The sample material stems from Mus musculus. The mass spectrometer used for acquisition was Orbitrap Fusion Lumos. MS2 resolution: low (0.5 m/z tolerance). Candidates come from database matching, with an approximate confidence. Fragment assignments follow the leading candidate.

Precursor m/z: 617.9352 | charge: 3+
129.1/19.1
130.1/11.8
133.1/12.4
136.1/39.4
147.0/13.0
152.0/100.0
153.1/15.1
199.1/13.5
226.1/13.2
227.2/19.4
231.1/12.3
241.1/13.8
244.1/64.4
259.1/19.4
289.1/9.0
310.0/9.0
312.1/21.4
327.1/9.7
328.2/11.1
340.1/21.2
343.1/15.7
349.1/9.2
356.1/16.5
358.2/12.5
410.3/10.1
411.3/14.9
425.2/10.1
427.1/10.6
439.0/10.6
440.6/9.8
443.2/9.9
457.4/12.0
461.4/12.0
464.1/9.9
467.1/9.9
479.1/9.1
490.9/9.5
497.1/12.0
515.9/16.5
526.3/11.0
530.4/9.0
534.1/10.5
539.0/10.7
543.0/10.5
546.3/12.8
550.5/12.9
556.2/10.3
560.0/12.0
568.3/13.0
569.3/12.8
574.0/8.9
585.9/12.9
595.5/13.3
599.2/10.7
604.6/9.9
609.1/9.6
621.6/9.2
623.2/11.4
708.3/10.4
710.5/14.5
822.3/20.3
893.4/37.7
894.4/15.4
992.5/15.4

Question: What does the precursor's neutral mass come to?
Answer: Mass (neutral) 1850.784 Da, computed as (m/z − 1.00728) × 3.

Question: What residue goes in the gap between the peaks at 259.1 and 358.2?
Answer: The spacing of 99.1 matches valine (V), whose residue mass is 99.1.

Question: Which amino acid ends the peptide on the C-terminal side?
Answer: It is lysine (K).

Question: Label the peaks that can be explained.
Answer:
ion	m/z
y1 +K	147.0
y2 +P	244.1
y3 +T[Phospho]	425.2
y4 +T	526.3
y5 +P	623.2
y11^2	604.6
b2 +EE	259.1
b3 +V	358.2
y1-H2O	129.1
y2-H2O	226.1
y3-H3PO4	327.1
b2-H2O	241.1
b3-H2O	340.1
a2	231.1

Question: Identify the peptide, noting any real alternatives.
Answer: EEVASEPEEAASPTT[Phospho]PK, probability 90%

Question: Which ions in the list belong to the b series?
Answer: b2 and b3.

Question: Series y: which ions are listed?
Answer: y1, y2, y3, y4, y5 and y11.